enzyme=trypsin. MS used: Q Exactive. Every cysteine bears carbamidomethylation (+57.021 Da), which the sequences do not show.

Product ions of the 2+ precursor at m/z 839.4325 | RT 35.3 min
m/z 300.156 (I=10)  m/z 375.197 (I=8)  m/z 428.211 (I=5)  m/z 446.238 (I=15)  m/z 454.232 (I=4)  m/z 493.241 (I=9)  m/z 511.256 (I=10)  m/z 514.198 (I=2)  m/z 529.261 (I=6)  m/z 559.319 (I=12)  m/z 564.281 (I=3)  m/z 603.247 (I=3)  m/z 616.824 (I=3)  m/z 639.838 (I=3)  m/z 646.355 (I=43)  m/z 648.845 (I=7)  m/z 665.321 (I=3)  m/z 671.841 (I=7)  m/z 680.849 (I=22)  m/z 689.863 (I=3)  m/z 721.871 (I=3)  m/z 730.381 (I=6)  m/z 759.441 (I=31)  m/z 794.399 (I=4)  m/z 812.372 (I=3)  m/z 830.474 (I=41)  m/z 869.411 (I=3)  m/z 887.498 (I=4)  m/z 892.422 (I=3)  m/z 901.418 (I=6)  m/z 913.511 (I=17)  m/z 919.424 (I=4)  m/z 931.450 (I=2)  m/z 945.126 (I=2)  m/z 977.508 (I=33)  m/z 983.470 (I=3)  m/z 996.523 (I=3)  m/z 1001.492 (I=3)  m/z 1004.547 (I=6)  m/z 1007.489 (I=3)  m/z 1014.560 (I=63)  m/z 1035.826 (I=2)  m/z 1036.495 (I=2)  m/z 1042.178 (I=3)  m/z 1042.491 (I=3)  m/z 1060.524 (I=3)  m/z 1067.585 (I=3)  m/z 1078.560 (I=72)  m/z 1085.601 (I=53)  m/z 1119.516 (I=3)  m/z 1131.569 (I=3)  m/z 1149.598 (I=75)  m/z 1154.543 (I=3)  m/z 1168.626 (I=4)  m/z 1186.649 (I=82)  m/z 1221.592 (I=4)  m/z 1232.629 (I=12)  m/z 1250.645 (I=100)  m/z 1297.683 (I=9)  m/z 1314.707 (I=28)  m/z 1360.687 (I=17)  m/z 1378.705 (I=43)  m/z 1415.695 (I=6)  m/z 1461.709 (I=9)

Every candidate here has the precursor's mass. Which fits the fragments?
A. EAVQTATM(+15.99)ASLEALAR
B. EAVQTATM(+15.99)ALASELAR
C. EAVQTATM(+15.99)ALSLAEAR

Chosen: C (EAVQTATM(+15.99)ALSLAEAR). Series b and y, matched ions: 14 for A, 13 for B and 17 for C.

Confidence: 0.99
Peak labels: b3 300.156 | y3 375.197 | b4 428.211 | y4 446.238 | b5-H2O 511.256 | b5 529.261 | y5 559.319 | y12-H2O++ 616.824 | y6 646.355 | y13-H2O++ 680.849 | y13++ 689.863 | y14-H2O++ 730.381 | y7 759.441 | y8 830.474 | b9-H2O 901.418 | y9-CH4SO 913.511 | b9 919.424 | y9 977.508 | y10-CH4SO 1014.560 | y10 1078.560 | y11-CH4SO 1085.601 | y11-H2O 1131.569 | y11 1149.598 | b12-CH4SO 1168.626 | y12-CH4SO 1186.649 | b12 1232.629 | y12 1250.645 | y13-CH4SO 1314.707 | y13-H2O 1360.687 | y13 1378.705 | b14-NH3 1415.695